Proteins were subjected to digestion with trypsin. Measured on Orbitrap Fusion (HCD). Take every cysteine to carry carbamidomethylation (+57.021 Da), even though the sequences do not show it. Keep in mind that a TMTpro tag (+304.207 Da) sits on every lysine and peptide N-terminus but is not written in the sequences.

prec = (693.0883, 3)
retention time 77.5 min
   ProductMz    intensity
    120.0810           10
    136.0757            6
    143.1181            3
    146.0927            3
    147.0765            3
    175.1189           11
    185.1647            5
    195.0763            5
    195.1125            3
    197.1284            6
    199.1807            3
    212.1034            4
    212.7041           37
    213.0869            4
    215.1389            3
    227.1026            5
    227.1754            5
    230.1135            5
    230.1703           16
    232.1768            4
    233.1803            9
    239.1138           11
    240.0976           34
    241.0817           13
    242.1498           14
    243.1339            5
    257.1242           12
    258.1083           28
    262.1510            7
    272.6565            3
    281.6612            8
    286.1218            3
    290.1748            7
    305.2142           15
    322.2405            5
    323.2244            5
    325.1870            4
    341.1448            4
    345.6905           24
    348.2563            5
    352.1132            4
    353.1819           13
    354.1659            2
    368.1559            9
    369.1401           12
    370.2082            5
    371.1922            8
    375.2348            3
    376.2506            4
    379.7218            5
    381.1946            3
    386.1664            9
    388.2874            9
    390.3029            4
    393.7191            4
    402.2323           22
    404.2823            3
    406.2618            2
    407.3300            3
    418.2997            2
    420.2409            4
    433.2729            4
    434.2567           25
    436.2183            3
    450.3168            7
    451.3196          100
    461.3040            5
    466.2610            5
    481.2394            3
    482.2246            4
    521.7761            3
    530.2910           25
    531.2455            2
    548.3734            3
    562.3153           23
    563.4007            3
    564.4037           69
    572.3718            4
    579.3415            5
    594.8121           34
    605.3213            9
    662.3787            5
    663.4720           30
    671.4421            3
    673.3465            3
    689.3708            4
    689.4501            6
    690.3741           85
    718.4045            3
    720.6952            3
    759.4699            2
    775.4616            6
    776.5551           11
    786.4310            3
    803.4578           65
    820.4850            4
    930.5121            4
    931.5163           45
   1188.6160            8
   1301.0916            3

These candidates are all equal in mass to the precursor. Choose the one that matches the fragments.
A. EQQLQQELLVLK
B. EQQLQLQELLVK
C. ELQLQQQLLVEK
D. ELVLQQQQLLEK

Answer: A (EQQLQQELLVLK).

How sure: confident
Peak labels:
| m/z | ion |
|---|---|
| 451.32 | y1+ |
| 564.40 | y2+ |
| 663.47 | y3+ |
| 776.56 | y4+ |
| 434.26 | b1+ |
| 562.32 | b2+ |
| 690.37 | b3+ |
| 803.46 | b4+ |
| 931.52 | b5+ |
| 1188.62 | b7+ |
| 673.35 | b3-NH3+ |
| 786.43 | b4-NH3+ |
| 406.26 | a1+ |
| 662.38 | a3+ |
| 775.46 | a4+ |
| 199.18 | int LL-CO |
| 215.14 | int EL-CO |
| 227.18 | int LL |
| 230.11 | int QE-CO |
| 240.10 | int QE-H2O |
| 242.15 | int QL |
| 243.13 | int EL |
| 257.12 | int QQ |
| 258.11 | int QE |
| 353.18 | int QEL-H2O |
| 368.16 | int QQE-H2O |
| 370.21 | int QQL |
| 371.19 | int QEL |
| 386.17 | int QQE |
| 305.21 | cleaved tag |